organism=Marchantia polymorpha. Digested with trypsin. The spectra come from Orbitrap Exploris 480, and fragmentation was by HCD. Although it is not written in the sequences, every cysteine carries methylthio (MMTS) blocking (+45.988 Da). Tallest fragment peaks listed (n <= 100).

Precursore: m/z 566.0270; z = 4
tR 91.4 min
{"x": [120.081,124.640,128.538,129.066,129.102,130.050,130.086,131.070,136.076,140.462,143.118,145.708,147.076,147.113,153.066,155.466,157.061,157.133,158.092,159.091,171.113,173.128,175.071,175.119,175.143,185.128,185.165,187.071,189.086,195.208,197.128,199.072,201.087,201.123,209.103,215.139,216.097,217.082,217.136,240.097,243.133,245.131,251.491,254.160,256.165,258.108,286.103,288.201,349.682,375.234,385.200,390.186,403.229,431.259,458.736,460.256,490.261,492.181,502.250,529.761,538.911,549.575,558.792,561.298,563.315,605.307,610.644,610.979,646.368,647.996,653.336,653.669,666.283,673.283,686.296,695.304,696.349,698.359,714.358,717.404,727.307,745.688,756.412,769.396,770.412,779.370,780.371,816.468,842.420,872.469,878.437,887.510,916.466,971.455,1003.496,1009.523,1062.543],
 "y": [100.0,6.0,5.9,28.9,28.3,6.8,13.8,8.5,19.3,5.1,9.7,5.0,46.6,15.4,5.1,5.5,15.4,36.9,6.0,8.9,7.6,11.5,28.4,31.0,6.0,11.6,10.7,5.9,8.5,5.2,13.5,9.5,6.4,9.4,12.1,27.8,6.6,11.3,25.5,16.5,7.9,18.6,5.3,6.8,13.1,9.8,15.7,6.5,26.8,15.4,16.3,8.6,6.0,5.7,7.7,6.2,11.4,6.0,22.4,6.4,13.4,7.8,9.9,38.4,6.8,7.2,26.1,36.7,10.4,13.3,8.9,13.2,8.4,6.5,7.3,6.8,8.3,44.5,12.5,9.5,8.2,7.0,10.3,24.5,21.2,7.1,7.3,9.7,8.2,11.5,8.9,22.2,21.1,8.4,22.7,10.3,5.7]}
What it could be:
  SSEQPRPFSEISFAHADSLR: 99%
Elemental formula: C98H149N29O33
Calculated mass: 2260.0873 Da
Matched intensity: 55%
Bonds covered: 13 of 19
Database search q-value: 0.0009
Order not fixed by the main ion series: P5-E10
Ion assignments:
- 120.081: Imm-F
- 147.076: a2
- 698.359: y6
- 561.298: y5
- 610.979: y16^3 isotope
- 175.119: y1
- 175.071: b2
- 215.139: int. EI-CO
- 349.682: y6^2
- 610.644: y16^3
- 769.396: y7
- 1003.496: y9
- 502.250: y9^2
- 916.466: y8
- 240.097: int. EQ-H2O
- 385.200: y7^2
- 286.103: b3-H2O
- 157.061: b2-H2O
- 375.234: y3
- 653.669: y17^3 isotope
- 714.358: int. PRPFSE
- 209.103: int. AH
- 173.128: int. IS-CO
- 490.261: y4
- 217.082: int. SE
- 558.792: y10^2
- 258.108: int. EQ
- 199.072: int. SE-H2O
- 201.123: int. IS
- 653.336: y17^3
- 189.086: int. SE-CO
- 696.349: y18^3
- 243.133: int. EI
- 458.736: y8^2
- 780.371: y14-NH3^2
- 254.160: int. PR
- 288.201: y2
- 158.092: y1-NH3
- 187.071: int. AD